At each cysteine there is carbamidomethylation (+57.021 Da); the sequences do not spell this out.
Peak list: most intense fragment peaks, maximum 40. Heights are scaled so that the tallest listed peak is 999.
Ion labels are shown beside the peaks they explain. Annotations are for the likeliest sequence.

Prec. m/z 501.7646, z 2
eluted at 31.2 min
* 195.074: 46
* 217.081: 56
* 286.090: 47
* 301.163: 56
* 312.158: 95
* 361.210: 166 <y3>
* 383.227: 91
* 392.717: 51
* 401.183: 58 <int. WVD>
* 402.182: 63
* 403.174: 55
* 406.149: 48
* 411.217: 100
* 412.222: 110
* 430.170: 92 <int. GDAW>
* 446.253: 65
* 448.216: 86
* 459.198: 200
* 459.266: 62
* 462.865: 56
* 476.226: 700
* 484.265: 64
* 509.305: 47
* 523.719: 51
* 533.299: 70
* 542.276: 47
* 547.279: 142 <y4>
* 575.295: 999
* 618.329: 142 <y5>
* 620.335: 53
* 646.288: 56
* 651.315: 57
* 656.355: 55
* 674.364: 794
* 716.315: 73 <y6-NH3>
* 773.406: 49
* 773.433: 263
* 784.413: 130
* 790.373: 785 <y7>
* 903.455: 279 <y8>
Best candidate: VLGDAWVDK
Certainty: 0.99
Modifications: none | Molecular formula: C46H71N11O14 | Precursor mass error: -3.5 ppm | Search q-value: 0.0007 | From protein: 3-oxoadipate enol-lactonase/4-carboxymuconolactone decarboxylase (CCNA_02494, A0A0H3C984) | Residues: 284-292 | Organism: Caulobacter vibrioides | Residues whose order the peaks leave open: G3-D4, V7-K9
Probable second peptide in the scan: ETVVVWDR, 2+, precursor 502.26. Ions: 476.226 [y3], 575.295 [y4], 674.364 [y5], 773.433 [y6]

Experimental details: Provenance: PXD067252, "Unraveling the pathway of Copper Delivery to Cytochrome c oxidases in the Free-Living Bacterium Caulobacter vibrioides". The sample is from Caulobacter vibrioides NA1000. Experimental condition: strain: NA1000; material: whole cells. The digesting enzyme was trypsin. Run on timsTOF Pro.